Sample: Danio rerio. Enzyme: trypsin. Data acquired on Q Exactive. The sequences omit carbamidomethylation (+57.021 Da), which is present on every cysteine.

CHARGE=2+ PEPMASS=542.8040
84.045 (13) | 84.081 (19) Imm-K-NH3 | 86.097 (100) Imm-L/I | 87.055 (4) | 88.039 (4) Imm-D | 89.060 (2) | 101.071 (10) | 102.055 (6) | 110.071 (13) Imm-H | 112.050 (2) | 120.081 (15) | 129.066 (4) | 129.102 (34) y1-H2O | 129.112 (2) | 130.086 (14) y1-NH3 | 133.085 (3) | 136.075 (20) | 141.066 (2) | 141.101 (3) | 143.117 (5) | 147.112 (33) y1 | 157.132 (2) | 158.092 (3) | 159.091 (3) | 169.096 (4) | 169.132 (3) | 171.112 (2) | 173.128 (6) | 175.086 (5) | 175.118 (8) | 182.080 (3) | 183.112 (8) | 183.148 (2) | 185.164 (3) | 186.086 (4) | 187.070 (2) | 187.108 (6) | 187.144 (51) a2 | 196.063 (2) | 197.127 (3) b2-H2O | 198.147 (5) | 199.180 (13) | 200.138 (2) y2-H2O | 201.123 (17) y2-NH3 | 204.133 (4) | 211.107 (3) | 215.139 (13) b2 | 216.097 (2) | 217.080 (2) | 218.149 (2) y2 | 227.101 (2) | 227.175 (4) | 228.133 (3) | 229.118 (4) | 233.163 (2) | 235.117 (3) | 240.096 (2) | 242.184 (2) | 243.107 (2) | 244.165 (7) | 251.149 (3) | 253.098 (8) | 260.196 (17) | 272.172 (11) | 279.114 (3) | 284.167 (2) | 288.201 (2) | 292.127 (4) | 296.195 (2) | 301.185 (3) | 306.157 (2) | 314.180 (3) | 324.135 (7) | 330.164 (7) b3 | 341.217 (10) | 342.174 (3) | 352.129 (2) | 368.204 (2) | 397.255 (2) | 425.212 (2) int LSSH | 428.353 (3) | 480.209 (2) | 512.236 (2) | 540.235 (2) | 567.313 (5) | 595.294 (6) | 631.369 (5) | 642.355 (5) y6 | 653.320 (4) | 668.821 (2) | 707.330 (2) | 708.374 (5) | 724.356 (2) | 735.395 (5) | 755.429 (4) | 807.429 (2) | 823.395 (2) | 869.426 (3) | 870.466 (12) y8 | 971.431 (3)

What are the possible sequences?
1) TLDLSSHLAK	very high

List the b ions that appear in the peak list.
b2 and b3.